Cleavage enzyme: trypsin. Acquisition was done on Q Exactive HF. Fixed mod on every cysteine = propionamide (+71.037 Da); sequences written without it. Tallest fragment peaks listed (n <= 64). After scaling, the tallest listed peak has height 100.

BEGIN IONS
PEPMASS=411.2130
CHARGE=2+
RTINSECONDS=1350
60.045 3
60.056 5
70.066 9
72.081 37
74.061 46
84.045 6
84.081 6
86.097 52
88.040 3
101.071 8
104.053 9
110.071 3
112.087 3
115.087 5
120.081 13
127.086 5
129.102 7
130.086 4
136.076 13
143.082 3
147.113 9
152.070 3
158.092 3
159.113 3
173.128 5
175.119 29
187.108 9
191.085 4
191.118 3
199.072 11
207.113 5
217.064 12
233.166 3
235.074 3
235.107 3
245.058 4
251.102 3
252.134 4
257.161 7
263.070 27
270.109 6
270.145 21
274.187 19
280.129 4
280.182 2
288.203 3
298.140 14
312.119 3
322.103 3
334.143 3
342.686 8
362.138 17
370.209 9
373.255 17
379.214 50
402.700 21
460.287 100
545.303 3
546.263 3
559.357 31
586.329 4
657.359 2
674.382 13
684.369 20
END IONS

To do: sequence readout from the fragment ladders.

Since the precursor at m/z 411.2130 has charge 2+, its neutral mass is 820.411 Da.

y series, C-terminal residue first, counted from water plus a proton (19.018):
y1 175.119: +156.101 = R
y2 274.187: +99.068 = V
y3 373.255: +99.068 = V
y4 460.287: +87.032 = S
y5 559.357: +99.070 = V
y6 674.382: +115.025 = D
Taking the last y ion from MH+ leaves 147.04 = M(+15.99)

b ladder from the N-terminus, baseline proton = 1.007:
b2 263.070: +262.063 = a gap that may be D + M(+15.99), or M + M (this step gives no order)
b3 362.138: +99.068 = V

M[Oxidation]DVSVVR, calculated mass 820.411 Da, is the peptide that was matched.

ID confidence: confident, 99%
Annotation: 460.29 is y4, 379.21 is prec-CH4SO 2+, 72.08 is immonium V, 559.36 is y5, 175.12 is y1, 263.07 is b2, 402.70 is prec-NH3 2+, 274.19 is y2, 373.26 is y3, 362.14 is b3, 298.14 is b3-CH4SO, 674.38 is y6, 199.07 is b2-CH4SO, 104.05 is immonium M, 187.11 is VS internal, 257.16 is y2-NH3, 245.06 is b2-H2O, 158.09 is y1-NH3, 88.04 is immonium D, 159.11 is VS-CO internal, 235.07 is a2, 112.09 is immonium R-NH3, 60.05 is immonium S, 334.14 is a3, 280.18 is y5 2+, 657.36 is y6-NH3